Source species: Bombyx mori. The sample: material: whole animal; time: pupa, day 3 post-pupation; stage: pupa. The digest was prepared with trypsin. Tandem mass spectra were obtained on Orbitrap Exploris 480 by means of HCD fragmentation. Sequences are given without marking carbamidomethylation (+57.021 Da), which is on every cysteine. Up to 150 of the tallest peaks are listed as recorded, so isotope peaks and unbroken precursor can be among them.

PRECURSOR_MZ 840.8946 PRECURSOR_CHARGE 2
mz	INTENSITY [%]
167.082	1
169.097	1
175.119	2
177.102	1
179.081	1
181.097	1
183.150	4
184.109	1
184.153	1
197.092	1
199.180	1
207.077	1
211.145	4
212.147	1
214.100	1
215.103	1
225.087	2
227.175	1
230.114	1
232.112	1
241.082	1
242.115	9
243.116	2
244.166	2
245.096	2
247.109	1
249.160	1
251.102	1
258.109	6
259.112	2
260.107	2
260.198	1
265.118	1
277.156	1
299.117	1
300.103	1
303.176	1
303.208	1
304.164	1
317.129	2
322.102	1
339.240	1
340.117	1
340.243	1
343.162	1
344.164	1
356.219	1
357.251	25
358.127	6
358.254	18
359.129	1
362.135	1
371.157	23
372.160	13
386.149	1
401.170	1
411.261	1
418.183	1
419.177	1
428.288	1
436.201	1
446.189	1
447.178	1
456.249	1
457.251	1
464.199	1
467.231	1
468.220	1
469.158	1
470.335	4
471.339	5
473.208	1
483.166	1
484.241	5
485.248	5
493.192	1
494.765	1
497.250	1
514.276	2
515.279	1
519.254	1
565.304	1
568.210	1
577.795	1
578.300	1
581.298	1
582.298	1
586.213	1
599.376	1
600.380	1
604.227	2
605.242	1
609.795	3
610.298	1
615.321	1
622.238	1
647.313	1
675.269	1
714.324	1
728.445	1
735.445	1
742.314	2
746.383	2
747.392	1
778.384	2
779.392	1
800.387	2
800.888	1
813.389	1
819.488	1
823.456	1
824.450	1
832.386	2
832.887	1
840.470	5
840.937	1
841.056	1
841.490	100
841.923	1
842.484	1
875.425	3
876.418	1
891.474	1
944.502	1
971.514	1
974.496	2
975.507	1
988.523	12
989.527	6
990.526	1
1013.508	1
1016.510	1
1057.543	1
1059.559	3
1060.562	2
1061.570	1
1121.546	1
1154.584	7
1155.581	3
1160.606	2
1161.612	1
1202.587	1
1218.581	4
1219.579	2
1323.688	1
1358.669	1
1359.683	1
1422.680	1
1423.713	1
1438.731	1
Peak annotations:
175.119,y(1)
514.276,y(4)
615.321,y(5)
778.384,y(6)
891.474,y(7)
988.523,y(8)
494.765,y(8)++
1059.559,y(9)
1160.606,y(10)
1323.688,y(11)
358.127,b(3)
622.238,b(5)
497.250,y(4)-NH3
225.087,b(2)-H2O
340.117,b(3)-H2O
604.227,b(5)-H2O
675.269,b(6)-H2O
215.103,a(2)
832.386,prec-NH3++
359.129,b(3) M+1
515.279,y(4) M+1
779.392,y(6) M+1
832.887,prec-NH3++ M+1
989.527,y(8) M+1
990.526,y(8) M+2
1060.562,y(9) M+1
1061.570,y(9) M+2
1161.612,y(10) M+1
Candidate: [+42.0106]-EADYTAPIYTPQNR
ID confidence: moderate, 75%